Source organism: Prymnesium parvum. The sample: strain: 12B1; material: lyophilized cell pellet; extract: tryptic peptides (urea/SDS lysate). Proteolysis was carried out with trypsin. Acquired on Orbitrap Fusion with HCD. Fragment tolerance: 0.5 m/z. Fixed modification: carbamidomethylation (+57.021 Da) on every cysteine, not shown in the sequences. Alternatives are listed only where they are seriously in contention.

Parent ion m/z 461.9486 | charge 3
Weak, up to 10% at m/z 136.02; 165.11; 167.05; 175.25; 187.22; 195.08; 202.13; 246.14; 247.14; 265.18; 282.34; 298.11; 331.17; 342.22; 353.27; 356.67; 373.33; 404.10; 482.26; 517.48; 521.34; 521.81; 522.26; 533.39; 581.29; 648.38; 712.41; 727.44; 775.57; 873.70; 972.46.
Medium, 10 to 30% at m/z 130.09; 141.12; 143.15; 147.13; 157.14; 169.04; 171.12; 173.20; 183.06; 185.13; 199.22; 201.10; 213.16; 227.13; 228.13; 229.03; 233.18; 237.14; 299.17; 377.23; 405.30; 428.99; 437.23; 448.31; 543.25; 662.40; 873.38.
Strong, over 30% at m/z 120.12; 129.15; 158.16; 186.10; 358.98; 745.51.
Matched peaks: y1 +K at 147.13; y2 +V at 246.14; y4 +GT at 404.10; y5 +L at 517.48; y6 +M at 648.38; y7 +P at 745.51; y7++ at 373.33; y8 +K at 873.38; y8++ at 437.23; y9 +V at 972.46; y10++ +L at 543.25; b2 +NA at 186.10; b3 +L at 299.17; y1-H2O at 129.15; b2-NH3 at 169.04; a2 at 158.16
Ranked matches:
  NALLVKPMLGTVK, probability 99%
Mods: none
Calculated monoisotopic mass: 1382.8319 Da
Matched intensity: 39%
Species: Prymnesium parvum
Precursor neutral mass: 1382.824 Da